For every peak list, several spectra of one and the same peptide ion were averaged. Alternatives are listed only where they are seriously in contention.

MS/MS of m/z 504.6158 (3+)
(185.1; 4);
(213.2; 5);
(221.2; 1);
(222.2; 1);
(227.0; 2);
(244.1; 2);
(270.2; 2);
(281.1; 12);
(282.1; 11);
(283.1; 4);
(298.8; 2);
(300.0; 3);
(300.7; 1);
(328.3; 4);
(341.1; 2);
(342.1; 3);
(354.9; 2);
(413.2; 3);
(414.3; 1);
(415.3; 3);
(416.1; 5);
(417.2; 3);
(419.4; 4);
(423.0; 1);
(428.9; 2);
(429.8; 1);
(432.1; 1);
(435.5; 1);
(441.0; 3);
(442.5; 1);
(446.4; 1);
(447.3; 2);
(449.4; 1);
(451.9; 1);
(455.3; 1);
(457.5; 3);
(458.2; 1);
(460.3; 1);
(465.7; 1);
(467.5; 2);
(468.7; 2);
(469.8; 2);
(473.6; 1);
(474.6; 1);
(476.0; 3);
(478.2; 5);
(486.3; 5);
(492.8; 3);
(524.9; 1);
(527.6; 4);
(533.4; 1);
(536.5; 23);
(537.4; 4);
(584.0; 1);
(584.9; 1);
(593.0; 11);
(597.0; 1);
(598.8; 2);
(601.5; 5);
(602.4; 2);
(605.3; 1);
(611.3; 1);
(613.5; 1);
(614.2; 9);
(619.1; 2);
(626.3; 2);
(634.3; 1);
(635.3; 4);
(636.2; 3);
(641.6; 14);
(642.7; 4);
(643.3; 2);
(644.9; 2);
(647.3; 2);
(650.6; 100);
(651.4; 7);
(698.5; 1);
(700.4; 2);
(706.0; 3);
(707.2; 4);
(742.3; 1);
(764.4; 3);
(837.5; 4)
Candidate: VLDLGTGNGHLLFR
Estimated probability: 99%
Elemental formula: C68H110N20O19
Intensity explained: 46%
Bond coverage: 4 of 13
From protein: Protein-lysine N-methyltransferase efm4 (see1, Q9P7Z3)
Taxon: Schizosaccharomyces pombe
Assignments:
m/z 650.6: y12^2
m/z 536.5: y10^2
m/z 641.6: y12-H2O^2
m/z 593.0: y11^2
m/z 213.2: b2
m/z 185.1: a2
m/z 328.3: b3
m/z 457.5: y8^2

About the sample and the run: The sample was obtained from Schizosaccharomyces pombe. Fragmentation = CID. Low-resolution MS/MS; allow 0.5 m/z on fragment masses.